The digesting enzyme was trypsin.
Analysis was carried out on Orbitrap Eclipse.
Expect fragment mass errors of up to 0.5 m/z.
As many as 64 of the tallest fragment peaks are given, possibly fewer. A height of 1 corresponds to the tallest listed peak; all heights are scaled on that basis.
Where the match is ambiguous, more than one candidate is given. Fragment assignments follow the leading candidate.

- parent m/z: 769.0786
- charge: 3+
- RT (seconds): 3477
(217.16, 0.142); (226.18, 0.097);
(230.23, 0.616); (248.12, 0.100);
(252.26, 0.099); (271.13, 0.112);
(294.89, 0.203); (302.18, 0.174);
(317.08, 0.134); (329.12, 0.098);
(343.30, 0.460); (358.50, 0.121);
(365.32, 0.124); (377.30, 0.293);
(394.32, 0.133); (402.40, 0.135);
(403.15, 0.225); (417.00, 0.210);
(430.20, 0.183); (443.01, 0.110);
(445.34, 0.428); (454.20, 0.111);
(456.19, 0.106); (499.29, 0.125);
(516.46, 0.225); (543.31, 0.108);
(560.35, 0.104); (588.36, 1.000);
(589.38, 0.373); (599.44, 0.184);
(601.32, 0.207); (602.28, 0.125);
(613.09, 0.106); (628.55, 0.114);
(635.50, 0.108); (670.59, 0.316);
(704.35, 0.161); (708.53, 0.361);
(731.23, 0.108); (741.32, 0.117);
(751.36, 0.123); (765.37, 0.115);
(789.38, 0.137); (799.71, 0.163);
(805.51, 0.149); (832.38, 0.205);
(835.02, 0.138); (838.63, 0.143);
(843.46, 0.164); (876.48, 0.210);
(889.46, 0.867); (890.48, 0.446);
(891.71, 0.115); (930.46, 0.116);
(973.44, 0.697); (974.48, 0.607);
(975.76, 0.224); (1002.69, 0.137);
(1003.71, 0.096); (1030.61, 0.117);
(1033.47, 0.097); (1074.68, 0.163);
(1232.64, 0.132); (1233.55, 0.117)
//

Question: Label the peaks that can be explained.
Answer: 516.46 -> y4, 704.35 -> y6, 805.51 -> y7, 876.48 -> y8, 973.44 -> y9, 1074.68 -> y10, 1232.64 -> y12, 377.30 -> b1, 588.36 -> b3, 343.30 -> b4(2+), 832.38 -> b5, 889.46 -> b6, 1002.69 -> b7, 271.13 -> y2-NH3, 499.29 -> y4-NH3, 599.44 -> y5-H2O, 560.35 -> a3, 589.38 -> b3+i, 890.48 -> b6+i, 1003.71 -> b7+i, 1233.55 -> y12+i

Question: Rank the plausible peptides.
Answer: (+229.16)-FPNPFGLASATPATSTPMIR - 99%

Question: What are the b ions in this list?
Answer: b1, b3, b4, b5, b6 and b7.

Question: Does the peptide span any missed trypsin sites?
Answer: No missed sites.